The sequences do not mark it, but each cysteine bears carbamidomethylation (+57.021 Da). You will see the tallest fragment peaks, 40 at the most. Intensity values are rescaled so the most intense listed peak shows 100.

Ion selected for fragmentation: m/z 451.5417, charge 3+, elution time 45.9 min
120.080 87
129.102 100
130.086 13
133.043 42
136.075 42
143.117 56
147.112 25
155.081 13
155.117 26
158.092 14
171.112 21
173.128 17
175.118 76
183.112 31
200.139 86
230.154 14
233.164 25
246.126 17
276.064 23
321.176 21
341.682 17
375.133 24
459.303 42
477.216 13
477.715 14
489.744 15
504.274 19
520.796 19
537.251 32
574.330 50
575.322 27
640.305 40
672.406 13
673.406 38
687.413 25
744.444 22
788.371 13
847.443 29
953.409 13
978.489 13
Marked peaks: y1 at 175.12 | y4 at 459.30 | y4++ at 230.15 | y5 at 574.33 | y6 at 687.41 | y7 at 847.44 | y8 at 978.49 | y8++ at 489.74 | b2 at 276.06 | b3 at 375.13 | y1-NH3 at 158.09 | a1 at 133.04
Plausible peptides:
1) CDVMCIDGVKR: 0.99
Modified residues: only the fixed ones; Precursor mass error: -1.0 ppm; Matched intensity: 30%; Backbone bonds with an ion: 7 of 10; Precursor neutral mass: 1351.603 Da

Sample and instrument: Species sampled: Arabidopsis thaliana. Recorded for this sample: genotype: PRR9:PRR9-GFP transgenic; material: seedlings; treatment: blue light 40 µmol m-2 s-1; time: 5 h blue light from ZT0 (ZT5); medium: MS medium with 3% sucrose; extract: GFP-Trap immunoprecipitation of PRR9-GFP, on-bead trypsin digest. For digestion, trypsin was used. Instrument and fragmentation method: Orbitrap Fusion Lumos, HCD.